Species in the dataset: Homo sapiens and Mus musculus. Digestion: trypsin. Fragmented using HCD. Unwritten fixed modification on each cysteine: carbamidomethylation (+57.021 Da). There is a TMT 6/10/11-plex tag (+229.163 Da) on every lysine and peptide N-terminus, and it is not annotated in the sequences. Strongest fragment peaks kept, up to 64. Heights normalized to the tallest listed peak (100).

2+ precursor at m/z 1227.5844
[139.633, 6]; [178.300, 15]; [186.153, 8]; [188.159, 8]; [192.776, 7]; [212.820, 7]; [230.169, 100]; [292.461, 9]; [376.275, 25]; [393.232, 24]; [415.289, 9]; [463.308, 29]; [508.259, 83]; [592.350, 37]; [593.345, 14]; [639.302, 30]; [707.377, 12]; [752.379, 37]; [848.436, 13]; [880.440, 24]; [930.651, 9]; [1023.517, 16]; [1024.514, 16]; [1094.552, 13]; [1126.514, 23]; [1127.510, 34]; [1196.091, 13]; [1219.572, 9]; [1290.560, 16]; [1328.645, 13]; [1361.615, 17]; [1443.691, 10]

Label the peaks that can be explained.
intact tag at 230.169 | b2 at 508.259 | b4 at 752.379 | y3 at 592.350 | b3 at 639.302 | y2 at 463.308 | y1 at 376.275 | b1 at 393.232 | b5 at 880.440 | b7 at 1126.514 | y7 isotope at 1024.514 | y7 at 1023.517 | y10 at 1328.645 | y8 at 1094.552 | y4 at 707.377 | y11 at 1443.691

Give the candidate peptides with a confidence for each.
{"YDMLQMDYAASTQDESK": "99%"}

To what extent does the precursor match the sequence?
The error is +1.9 ppm relative to the theoretical m/z of 1227.5821.

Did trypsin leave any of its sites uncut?
It has none.

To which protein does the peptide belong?
Poly [ADP-ribose] polymerase 2 (Parp2, O88554, Mus musculus), residues 181 to 197.